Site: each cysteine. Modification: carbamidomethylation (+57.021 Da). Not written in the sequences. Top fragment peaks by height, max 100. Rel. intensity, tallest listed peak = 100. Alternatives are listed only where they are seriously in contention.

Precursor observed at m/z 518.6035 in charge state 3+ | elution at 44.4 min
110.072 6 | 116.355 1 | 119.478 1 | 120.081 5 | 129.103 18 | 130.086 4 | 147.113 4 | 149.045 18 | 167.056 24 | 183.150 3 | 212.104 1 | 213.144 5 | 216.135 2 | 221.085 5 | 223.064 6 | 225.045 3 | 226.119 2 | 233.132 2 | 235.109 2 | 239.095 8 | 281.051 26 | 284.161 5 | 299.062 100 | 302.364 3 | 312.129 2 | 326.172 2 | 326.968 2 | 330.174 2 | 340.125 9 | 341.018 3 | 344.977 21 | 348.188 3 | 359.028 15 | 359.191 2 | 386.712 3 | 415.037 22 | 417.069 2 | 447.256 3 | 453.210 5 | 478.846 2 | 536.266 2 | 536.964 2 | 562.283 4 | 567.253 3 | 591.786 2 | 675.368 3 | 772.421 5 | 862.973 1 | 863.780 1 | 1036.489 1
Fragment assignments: 147.113 [y1 +K], 348.188 [y3 +SN], 447.256 [y4 +V], 562.283 [y5 +D], 675.368 [y6 +L], 772.421 [y7 +P], 386.712 [y7^2], 340.125 [b3 +(fo)-SSH], 453.210 [b4 +L], 567.253 [b5 +N], 129.103 [y1-H2O], 130.086 [y1-NH3], 330.174 [y3-H2O], 312.129 [a3], 110.072 [imm. H]
Suggested sequence: (fo)-SSHLNSKPLDVSNK (30%); alternatively S(fo)SHLNSKPLDVSNK (5%); alternatively SS(fo)HLNSKPLDVSNK (5%)
These differ only in where the modification sits.
Observed mass: 1552.789 Da

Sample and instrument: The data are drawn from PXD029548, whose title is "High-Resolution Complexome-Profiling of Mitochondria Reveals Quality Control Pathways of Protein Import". The sample is from Saccharomyces cerevisiae. The peptides come from proteins digested with trypsin. Instrument | Orbitrap Exploris 480.